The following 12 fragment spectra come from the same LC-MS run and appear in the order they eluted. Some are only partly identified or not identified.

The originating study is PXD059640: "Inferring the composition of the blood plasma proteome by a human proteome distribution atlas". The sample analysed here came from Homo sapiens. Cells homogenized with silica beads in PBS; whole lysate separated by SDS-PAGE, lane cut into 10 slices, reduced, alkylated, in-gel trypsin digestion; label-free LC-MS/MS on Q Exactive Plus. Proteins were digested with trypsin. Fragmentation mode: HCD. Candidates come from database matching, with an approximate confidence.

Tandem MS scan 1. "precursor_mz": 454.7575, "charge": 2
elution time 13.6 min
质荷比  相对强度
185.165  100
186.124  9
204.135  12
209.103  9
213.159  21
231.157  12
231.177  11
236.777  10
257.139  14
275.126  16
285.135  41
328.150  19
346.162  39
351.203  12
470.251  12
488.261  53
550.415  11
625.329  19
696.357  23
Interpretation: AHVLHFGK
Match confidence: 0.75
Fragment ions: 204.135 y2; 351.203 y3; 488.261 y4; 209.103 b2; 186.124 y2-H2O; 470.251 y4-H2O

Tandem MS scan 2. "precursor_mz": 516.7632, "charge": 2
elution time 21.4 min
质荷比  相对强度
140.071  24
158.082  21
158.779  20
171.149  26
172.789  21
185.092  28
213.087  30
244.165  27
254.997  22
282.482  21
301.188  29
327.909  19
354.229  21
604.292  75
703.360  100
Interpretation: ETVVESSGPK
Match confidence: 0.90
Fragment ions: 244.165 y2; 301.188 y3; 604.292 y6; 703.360 y7; 213.087 b2-H2O

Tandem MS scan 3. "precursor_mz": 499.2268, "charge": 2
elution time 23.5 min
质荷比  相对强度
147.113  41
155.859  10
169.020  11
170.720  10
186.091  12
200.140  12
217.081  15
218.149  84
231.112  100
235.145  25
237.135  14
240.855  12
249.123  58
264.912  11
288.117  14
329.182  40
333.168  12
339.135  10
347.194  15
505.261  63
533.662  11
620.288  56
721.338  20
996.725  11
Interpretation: EFTDSAEAK
Match confidence: 0.99
Fragment ions: 147.113 y1; 218.149 y2; 347.194 y3; 505.261 y5; 620.288 y6; 721.338 y7; 200.140 y2-H2O; 329.182 y3-H2O; 249.123 a2; 217.081 int TD; 288.117 int SAE

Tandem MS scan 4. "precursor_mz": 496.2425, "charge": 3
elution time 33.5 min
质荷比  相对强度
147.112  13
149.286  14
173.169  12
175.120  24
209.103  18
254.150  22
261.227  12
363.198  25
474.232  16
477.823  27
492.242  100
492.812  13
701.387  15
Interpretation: AHQITDESLESTR
Match confidence: 0.85
Fragment ions: 175.120 y1; 363.198 y3; 492.242 y4; 209.103 b2; 474.232 y4-H2O

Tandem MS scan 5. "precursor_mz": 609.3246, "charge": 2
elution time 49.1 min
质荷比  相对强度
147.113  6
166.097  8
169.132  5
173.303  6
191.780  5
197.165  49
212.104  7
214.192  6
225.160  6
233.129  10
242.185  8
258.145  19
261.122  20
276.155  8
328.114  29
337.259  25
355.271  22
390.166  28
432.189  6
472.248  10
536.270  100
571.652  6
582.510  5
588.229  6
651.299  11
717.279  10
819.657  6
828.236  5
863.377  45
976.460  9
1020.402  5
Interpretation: KLLPDDPYEK
Match confidence: 0.99
Fragment ions: 147.113 y1; 276.155 y2; 536.270 y4; 651.299 y5; 863.377 y7; 432.189 y7++; 976.460 y8; 242.185 b2; 355.271 b3; 258.145 y2-H2O; 225.160 b2-NH3; 337.259 b3-H2O; 214.192 a2; 233.129 int PY-CO; 261.122 int PY; 328.114 int PDD; 390.166 int PYE; 588.229 int PDDPY

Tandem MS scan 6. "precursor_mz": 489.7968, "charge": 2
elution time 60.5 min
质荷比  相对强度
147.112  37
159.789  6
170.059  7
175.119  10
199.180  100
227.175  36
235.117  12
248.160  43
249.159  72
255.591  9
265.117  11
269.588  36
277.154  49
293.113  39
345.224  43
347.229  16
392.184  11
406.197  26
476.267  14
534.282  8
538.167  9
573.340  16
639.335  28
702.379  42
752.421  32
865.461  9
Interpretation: not identified

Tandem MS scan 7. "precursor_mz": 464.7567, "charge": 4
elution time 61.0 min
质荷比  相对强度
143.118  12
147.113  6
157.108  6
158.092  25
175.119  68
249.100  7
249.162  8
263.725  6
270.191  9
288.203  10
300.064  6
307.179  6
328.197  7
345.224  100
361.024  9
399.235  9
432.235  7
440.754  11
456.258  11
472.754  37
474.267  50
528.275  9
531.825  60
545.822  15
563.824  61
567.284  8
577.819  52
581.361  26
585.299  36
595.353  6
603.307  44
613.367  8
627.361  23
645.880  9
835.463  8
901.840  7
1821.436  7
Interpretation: RLEEM(+15.99)LRPLVEEGLR
Match confidence: 0.99
Fragment ions: 175.119 y1; 288.203 y2; 345.224 y3; 474.267 y4; 603.307 y5; 270.191 b2; 399.235 b3; 528.275 b4; 472.754 b7++; 577.819 b9++; 627.361 b10++; 157.108 y1-H2O; 158.092 y1-NH3; 328.197 y3-NH3; 456.258 y4-H2O; 585.299 y5-H2O

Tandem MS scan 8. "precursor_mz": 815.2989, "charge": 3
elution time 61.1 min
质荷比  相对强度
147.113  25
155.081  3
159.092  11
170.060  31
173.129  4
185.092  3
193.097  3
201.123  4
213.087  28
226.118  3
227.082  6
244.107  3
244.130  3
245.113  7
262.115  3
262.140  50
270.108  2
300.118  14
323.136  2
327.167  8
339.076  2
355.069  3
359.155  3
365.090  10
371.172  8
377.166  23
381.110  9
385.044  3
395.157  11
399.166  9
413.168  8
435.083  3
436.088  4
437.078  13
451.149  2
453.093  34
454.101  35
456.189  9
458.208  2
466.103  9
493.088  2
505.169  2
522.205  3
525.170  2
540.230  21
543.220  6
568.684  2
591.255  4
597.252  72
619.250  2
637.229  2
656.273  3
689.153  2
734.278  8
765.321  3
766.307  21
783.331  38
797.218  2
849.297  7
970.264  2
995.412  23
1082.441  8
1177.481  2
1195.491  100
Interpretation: none found

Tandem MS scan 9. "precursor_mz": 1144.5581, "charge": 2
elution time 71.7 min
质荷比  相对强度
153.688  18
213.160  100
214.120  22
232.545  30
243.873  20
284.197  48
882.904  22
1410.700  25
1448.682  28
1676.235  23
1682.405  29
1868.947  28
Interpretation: VIAINVDDPDAANYNDINDVK
Match confidence: 0.60
Fragment ions: 1448.682 y13; 213.160 b2; 284.197 b3; 214.120 int NV

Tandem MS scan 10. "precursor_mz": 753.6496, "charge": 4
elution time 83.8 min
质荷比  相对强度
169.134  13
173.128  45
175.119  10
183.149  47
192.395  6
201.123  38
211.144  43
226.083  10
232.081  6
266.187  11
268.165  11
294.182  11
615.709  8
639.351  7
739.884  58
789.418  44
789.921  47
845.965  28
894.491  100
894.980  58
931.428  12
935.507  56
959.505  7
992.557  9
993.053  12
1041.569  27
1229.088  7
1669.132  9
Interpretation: SLLSSAENEPPVPLVSNWRPPQPINNR
Match confidence: 0.90
Fragment ions: 175.119 y1; 935.507 y8; 639.351 y10++; 739.884 y12++; 789.418 y13++; 845.965 y14++; 894.491 y15++; 992.557 y17++; 201.123 b2; 931.428 b9; 173.128 a2; 183.149 int PL-CO; 211.144 int PL; 294.182 int PPV; 789.921 y13++ isotope; 993.053 y17++ isotope

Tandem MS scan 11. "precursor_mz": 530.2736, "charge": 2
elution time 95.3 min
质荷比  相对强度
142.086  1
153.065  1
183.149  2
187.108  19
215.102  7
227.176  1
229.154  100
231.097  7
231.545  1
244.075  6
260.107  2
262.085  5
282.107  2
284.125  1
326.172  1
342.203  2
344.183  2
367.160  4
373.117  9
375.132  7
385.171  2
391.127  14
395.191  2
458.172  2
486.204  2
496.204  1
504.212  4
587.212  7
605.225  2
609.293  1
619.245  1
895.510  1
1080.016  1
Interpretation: LLDQMETPL
Match confidence: 0.90
Fragment ions: 229.154 y2; 227.176 b2; 342.203 b3; 231.097 int ET; 260.107 int QM; 375.132 int DQM

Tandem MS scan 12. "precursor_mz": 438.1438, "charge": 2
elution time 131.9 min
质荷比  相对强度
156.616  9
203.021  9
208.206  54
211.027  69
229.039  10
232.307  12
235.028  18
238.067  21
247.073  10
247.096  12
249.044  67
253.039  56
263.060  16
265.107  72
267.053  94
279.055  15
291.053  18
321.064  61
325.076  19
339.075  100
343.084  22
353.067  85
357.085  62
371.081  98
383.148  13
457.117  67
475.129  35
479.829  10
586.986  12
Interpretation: not identified